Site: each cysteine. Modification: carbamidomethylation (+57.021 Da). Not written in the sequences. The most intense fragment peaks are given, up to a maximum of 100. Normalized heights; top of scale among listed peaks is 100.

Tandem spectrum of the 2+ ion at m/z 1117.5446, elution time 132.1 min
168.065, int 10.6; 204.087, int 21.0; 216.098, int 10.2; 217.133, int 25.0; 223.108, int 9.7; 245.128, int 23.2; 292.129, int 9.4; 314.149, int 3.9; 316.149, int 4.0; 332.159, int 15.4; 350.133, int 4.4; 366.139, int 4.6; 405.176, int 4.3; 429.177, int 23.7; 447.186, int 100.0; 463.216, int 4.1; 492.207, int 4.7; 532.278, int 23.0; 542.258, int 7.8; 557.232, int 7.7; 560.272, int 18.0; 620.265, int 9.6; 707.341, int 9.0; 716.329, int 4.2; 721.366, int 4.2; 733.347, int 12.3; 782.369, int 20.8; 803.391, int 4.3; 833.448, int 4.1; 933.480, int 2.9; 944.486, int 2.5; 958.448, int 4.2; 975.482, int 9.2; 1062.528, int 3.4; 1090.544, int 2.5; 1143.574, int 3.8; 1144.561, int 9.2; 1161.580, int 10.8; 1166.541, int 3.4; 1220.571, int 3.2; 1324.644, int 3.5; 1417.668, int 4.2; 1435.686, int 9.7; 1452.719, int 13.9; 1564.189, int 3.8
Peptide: NTFEQLKNSVYQPFSDIFG (99%)
PTMs: none
Molecular formula: C103H148N24O32
Intensity explained: 61%
Bonds covered: 10 of 18
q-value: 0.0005
Measured neutral mass: 2233.075 Da
Order not fixed by the main ion series: N1-T2, F3-E4, K7-N8, P13-I17, F18-G19
Peak assignments:
m/z 447.186: internal-PFSD
m/z 782.369: y7
m/z 560.272: internal-PFSDI
m/z 332.159: internal-PFS
m/z 1452.719: b12
m/z 733.347: b6
m/z 1161.580: b10
m/z 216.098: b2
m/z 1435.686: b12-17
m/z 223.108: y2
m/z 620.265: b5
m/z 1144.561: b10-17
m/z 975.482: b8
m/z 707.341: internal-PFSDIF
m/z 492.207: b4
m/z 350.133: internal-FSD
m/z 405.176: internal-FEQ
m/z 716.329: b6-17
m/z 958.448: b8-17
m/z 463.216: internal-FSDI
m/z 316.149: internal-SDI
m/z 314.149: internal-PFS-18
m/z 1143.574: b10-18
m/z 1324.644: b11
m/z 1062.528: b9

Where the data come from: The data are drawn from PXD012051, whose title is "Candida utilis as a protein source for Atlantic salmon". The sample under study is from Salmo salar. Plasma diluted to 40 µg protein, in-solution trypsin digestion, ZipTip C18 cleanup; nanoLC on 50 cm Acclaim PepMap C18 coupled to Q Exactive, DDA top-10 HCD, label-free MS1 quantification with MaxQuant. Enzymatic digestion was performed using trypsin. Data acquired on Q Exactive.